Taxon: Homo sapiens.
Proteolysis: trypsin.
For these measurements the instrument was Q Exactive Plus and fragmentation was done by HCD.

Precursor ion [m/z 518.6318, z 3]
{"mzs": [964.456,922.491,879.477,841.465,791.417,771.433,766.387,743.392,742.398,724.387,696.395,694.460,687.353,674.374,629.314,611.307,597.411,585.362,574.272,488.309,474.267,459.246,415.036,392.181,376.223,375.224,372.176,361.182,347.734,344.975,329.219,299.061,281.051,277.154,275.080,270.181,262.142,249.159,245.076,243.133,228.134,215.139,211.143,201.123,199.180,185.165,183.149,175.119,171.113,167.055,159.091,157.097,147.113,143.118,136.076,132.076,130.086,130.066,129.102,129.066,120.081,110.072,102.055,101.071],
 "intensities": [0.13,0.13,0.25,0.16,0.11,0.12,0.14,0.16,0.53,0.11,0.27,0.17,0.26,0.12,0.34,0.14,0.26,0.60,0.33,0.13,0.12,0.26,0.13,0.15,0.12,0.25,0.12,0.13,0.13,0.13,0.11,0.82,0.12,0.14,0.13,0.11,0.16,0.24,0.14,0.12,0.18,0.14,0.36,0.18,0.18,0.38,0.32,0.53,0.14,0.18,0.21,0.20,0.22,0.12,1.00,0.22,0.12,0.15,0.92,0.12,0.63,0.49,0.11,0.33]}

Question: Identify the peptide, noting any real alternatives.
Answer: KELEEIVQPIIS(fo)K
Certainty: 0.90

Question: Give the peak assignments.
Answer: 129.102 y(1)-H2O+; 585.362 y(5)+; 742.398 b(6)+; 629.314 b(5)+; 101.071 immonium Q; 696.395 y(6)-NH3+; 375.224 y(3)+; 147.113 y(1)+; 841.465 b(7)+; 262.142 y(2)+; 611.307 b(5)-H2O+; 488.309 y(4)+; 130.086 y(1)-NH3+; 724.387 b(6)-H2O+; 102.055 immonium E

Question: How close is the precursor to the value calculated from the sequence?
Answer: The mass error is +1.5 ppm, as the calculated m/z is 518.6310.

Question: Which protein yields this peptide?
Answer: Endoplasmic reticulum chaperone BiP (HSPA5, P11021), residues 621 to 633.